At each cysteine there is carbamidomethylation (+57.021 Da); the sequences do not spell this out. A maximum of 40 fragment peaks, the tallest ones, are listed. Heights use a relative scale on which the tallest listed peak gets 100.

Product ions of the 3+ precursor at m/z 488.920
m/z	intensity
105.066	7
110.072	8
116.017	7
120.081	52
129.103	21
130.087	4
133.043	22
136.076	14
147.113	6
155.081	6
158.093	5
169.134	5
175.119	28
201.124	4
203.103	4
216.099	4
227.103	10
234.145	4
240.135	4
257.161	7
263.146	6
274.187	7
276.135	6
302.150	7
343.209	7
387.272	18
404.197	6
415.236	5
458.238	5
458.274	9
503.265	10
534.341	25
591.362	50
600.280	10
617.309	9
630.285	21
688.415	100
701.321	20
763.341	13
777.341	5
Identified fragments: y6 (688.415) | imm. F (120.081) | y5 (591.362) | y1 (175.119) | y4 (534.341) | imm. C(cam) (133.043) | y3 (387.272) | b4 (503.265) | b5-NH3 (600.280) | b5 (617.309) | internal PGF (302.150) | b2 (257.161) | y2 (274.187) | b3 (404.197) | internal PG (155.081) | y1-NH3 (158.093) | internal PGFL (415.236) | b6 (777.341) | b2-NH3 (240.135)
Top hit: KQM[+15.9949]VNCPGFLVR (prob. 0.99)
Modified residues: oxidation on M3 | Molecular formula: C63H105N19O17S2 | Share of listed intensity explained: 67% | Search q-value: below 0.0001 | Protein match: Small ribosomal subunit protein uS4 (G4VTQ8) | Protein's organism: Schistosoma mansoni | Order not shown by the fragments: K1-Q2

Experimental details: Sample source (organism): Schistosoma mansoni. Experimental condition: material: esophageal fragment; time: adult, 45 days after mouse infection. Protease for the digest: trypsin.